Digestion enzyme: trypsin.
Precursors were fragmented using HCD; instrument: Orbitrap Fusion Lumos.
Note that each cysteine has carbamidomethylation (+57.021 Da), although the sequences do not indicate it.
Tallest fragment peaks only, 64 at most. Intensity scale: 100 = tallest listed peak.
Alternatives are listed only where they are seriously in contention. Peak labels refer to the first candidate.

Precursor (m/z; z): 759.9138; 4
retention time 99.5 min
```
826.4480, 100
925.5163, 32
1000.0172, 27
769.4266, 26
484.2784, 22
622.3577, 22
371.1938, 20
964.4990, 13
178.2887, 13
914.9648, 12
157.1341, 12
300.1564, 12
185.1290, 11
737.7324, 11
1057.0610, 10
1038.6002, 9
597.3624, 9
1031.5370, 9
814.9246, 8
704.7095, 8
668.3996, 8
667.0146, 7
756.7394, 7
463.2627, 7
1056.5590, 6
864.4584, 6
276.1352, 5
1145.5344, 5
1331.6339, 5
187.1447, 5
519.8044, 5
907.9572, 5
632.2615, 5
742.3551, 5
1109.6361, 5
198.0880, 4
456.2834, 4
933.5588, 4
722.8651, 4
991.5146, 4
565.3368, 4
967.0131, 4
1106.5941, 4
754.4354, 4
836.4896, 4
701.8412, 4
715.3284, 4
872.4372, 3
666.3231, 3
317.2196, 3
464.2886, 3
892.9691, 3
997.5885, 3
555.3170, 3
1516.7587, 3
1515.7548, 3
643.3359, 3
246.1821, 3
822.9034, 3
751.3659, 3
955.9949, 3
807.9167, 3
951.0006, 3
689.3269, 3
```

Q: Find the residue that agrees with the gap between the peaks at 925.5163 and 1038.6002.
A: Delta = 113.0839; match: leucine or isoleucine (L/I) (residue mass 113.0841).

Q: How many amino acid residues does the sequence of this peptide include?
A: 30 residues long.

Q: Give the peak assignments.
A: 246.1821 -> y2, 317.2196 -> y3, 464.2886 -> y4, 565.3368 -> y5, 622.3577 -> y6, 769.4266 -> y7, 826.4480 -> y8, 925.5163 -> y9, 463.2627 -> y9^2+, 1038.6002 -> y10, 519.8044 -> y10^2+, 1109.6361 -> y11, 185.1290 -> b2, 300.1564 -> b3, 371.1938 -> b4, 484.2784 -> b5, 597.3624 -> b6, 668.3996 -> b7, 914.9648 -> b18^2+, 964.4990 -> b19^2+, 1000.0172 -> b20^2+, 1056.5590 -> b21^2+, 836.4896 -> b9-H2O, 955.9949 -> b19-NH3^2+, 157.1341 -> a2, 456.2834 -> a5, 1057.0610 -> b21^2+ iso1

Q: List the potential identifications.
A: ALDAIIASVTESLKEGDDVALVGFGTFAVK
Estimated confidence: high
Other candidates: -

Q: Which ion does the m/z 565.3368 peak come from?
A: The peak at m/z 565.3368 is y5: the last 5 residues (TFAVK), charge 1+.

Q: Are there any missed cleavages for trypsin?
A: Total missed: 1 (after K14).